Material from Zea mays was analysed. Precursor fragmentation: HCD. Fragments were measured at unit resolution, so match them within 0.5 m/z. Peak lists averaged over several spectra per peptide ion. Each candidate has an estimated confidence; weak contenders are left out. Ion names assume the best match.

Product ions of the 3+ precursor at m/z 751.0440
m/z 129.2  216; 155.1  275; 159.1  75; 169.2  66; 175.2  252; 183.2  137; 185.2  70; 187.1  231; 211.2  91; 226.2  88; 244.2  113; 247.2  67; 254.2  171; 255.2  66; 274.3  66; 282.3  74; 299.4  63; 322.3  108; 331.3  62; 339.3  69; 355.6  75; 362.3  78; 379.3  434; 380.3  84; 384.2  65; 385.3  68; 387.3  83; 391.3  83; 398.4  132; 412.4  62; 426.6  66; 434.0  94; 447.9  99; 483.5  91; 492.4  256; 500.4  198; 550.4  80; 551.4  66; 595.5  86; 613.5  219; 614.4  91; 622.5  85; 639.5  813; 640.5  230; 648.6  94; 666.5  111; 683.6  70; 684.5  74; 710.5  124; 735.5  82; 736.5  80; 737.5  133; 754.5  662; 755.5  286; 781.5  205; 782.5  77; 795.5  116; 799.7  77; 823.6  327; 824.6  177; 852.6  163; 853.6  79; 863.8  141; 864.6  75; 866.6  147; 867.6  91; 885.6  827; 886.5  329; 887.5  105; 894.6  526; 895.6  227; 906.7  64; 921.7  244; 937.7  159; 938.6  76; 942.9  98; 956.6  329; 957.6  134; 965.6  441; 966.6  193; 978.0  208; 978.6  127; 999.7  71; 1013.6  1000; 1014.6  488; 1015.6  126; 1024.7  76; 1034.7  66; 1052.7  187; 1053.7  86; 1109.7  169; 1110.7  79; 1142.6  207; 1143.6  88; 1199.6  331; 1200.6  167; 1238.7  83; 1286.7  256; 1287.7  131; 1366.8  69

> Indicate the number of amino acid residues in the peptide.
It contains 21 residues.

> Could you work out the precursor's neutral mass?
2250.110 Da, where the mass equals 3 times (m/z − 1.00728).

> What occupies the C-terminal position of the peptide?
Residue: arginine (R).

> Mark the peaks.
175.2 (y1), 211.2 (b2-H2O), 322.3 (y2), 362.3 (y3-NH3), 379.3 (y3), 380.3 (y3 13C), 412.4 (b7^2), 447.9 (b8^2), 483.5 (b9^2), 492.4 (y4), 500.4 (b4), 595.5 (b5-H2O), 613.5 (b5), 614.4 (b5 13C), 622.5 (y5-NH3), 639.5 (y5), 640.5 (y5 13C), 648.6 (b13^2), 710.5 (b6), 754.5 (y6), 755.5 (y6 13C), 795.5 (a7), 823.6 (b7), 824.6 (b7 13C), 866.6 (a8), 885.6 (y7), 886.5 (y7 13C), 894.6 (b8), 895.6 (b8 13C), 956.6 (y8), 957.6 (y8 13C), 965.6 (b9 or b19^2), 1013.6 (y9), 1014.6 (y9 13C), 1034.7 (b10-H2O), 1052.7 (b10), 1053.7 (b10 13C), 1109.7 (b11), 1110.7 (b11 13C), 1142.6 (y10), 1143.6 (y10 13C), 1199.6 (y11), 1200.6 (y11 13C), 1238.7 (b12), 1286.7 (y12), 1287.7 (y12 13C), 1366.8 (b14)

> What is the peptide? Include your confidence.
IDDRLPLAASGEGAMDFIGFR
Match confidence: 0.99
Other candidates: none in contention

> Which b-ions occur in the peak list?
b4, b5, b6, b7, b8, b9, b10, b11, b12, b13 and b14.